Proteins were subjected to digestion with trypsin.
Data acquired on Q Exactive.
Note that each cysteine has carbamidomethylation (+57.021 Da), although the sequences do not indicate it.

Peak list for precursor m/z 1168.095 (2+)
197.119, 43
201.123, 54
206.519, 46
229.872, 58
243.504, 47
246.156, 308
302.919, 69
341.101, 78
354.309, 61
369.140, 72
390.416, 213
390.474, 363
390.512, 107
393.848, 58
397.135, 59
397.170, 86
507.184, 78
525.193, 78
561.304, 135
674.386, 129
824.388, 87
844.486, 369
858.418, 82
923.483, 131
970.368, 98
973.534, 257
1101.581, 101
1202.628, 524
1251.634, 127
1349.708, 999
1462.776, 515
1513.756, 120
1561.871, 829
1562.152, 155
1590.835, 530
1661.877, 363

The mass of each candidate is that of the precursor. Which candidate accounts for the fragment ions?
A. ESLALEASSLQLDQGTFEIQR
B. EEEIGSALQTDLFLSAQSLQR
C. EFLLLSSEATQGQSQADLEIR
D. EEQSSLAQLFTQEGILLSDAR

Answer: D (EEQSSLAQLFTQEGILLSDAR).

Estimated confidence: 99%
Identified fragments:
int. SL: 201.12
y2: 246.16
b3-18: 369.14
y5: 561.30
y6: 674.39
y8: 844.49
y9: 973.53
y10: 1101.58
y11: 1202.63
y12: 1349.71
y13: 1462.78
y14: 1590.84
y15: 1661.88